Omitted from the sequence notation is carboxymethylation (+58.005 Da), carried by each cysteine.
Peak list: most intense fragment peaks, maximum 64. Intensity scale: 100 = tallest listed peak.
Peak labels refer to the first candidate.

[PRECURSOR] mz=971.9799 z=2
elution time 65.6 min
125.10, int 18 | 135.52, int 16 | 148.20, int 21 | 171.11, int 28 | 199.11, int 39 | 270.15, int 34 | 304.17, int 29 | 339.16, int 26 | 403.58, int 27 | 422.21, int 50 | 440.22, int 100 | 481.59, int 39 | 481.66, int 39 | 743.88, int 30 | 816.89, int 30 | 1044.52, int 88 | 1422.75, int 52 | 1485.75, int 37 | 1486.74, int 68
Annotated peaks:
m/z 440.22: b5-H2O
m/z 1044.52: y9
m/z 199.11: b2
m/z 1485.75: y14
m/z 270.15: b3
m/z 304.17: y2
m/z 171.11: a2
m/z 339.16: b4-H2O
Likeliest peptide: TPASTPVSGTPQASPM[Oxidation]IER [fairly confident, 90%]
Precursor error: -0.7 ppm; Intensity explained: 49%; Bonds covered: 5 of 18; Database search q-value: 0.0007

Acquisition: Organism of origin: Homo sapiens. Recorded for this sample: material: immortalized podocytes, streptavidin pulldown; treatment: BioID bait Rac1; genotype: nucleotide-free mutant. The enzyme used for digestion was trypsin. Spectra from Orbitrap Fusion.